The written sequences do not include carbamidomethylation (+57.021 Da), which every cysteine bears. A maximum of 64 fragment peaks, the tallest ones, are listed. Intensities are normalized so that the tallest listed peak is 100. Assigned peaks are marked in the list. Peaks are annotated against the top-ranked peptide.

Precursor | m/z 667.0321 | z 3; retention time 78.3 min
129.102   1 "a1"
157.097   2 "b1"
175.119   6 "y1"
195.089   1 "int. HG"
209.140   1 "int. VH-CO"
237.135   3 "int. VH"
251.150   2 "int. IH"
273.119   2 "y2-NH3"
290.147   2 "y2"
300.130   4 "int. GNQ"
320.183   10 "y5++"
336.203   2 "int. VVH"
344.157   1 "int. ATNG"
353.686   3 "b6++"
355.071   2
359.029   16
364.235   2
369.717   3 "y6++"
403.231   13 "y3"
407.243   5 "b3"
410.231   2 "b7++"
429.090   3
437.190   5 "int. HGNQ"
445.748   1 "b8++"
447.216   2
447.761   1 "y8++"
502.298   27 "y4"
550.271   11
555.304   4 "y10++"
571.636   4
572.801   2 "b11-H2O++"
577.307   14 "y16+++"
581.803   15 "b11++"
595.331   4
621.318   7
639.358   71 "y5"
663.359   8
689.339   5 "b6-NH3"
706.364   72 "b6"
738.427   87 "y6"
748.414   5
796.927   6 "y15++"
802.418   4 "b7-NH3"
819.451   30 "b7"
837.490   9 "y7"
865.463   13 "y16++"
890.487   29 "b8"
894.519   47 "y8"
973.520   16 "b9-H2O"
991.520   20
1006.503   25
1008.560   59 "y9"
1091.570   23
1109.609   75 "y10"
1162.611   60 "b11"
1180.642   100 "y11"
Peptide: (carb)-IIHGNQIATNGVVHVIDR, high, 85%
Chemical formula: C86H143N29O26 | Calculated mass: 1998.0759 Da | Share of listed intensity explained: 86% | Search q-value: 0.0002 | Taxon: Homo sapiens | Precursor neutral mass: 1998.074 Da

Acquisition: The biological source of the sample is Homo sapiens. Sample details: clinical group: ovarian cancer metastasis; extract: ECM enrichment, urea solubilization, trypsin digest. Protease for the digest: trypsin. MS/MS acquired on Q Exactive.